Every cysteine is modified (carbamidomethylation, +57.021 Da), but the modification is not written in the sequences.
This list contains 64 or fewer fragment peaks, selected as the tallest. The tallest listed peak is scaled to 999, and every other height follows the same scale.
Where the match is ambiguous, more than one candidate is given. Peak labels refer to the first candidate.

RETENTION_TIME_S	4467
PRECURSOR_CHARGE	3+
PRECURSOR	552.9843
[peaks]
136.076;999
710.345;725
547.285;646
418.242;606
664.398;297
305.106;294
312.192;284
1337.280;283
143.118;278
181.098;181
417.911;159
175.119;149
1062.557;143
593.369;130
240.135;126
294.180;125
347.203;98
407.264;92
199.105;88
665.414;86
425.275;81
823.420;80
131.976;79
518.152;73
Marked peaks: 136.08 is Imm-Y | 143.12 is a2 | 175.12 is y1 | 240.14 is PAA internal | 294.18 is LPT-H2O internal | 312.19 is LPT internal | 347.20 is y3 | 418.24 is y4 | 425.28 is LPTI internal | 547.29 is y5 | 593.37 is PTILPA internal | 710.35 is y6 | 823.42 is y7 | 1062.56 is y10
Candidates:
1. GLPTILPAALYEAATR [90%]
Modifications: none
Matched intensity: 73%
Protein: EDE1 protein (SMACR_08160, A0A8S8ZCT8)
Protein positions: 227-242

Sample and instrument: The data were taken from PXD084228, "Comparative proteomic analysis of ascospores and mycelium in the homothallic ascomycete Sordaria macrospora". The sample analysed here came from Sordaria macrospora. Conditions of this sample: genotype: wild type; medium: SWG medium. Peptides were generated by digestion with trypsin. Acquisition: HCD on Q Exactive HF.